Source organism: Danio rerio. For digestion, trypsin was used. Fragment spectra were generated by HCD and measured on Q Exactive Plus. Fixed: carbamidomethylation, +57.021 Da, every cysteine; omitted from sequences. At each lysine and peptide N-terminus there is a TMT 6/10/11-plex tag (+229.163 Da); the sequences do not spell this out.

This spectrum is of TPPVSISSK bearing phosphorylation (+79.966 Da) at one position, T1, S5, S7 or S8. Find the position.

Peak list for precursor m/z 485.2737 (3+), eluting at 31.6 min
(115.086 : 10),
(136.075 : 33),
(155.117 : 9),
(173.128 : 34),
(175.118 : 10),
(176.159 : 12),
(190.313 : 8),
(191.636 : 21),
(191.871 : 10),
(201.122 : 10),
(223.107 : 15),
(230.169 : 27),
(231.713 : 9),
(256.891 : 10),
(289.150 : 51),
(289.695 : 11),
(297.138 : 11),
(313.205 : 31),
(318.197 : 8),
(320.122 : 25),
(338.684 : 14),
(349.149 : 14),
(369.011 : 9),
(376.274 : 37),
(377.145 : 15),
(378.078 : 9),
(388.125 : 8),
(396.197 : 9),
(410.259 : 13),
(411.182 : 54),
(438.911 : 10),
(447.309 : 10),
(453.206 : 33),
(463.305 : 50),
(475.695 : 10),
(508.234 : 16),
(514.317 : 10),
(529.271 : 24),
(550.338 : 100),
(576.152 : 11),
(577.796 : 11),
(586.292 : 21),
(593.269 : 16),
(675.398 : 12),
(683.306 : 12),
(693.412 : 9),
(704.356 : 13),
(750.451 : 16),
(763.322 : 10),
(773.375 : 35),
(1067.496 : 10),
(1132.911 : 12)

The location is T1: T[Phospho]PPVSISSK. Ion evidence (b1 at 411.182, b2 at 508.234 and y5 at 750.451) fits T1, not S5. Compatible with b1 at 411.182, b2 at 508.234 and y3 at 550.338: T1. Not compatible: S7. Localization to T1 is in line with b1 at 411.182, y2 at 463.305 and y3 at 550.338; localization to S8 is not.

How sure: near certain
Fragment annotation: 376.27 is y1, 463.31 is y2, 550.34 is y3, 750.45 is y5, 411.18 is b1, 508.23 is b2, 704.36 is b4, 410.26 is b2-H3PO4, 693.41 is b5-H3PO4, 773.38 is b5-H2O, 230.17 is intact tag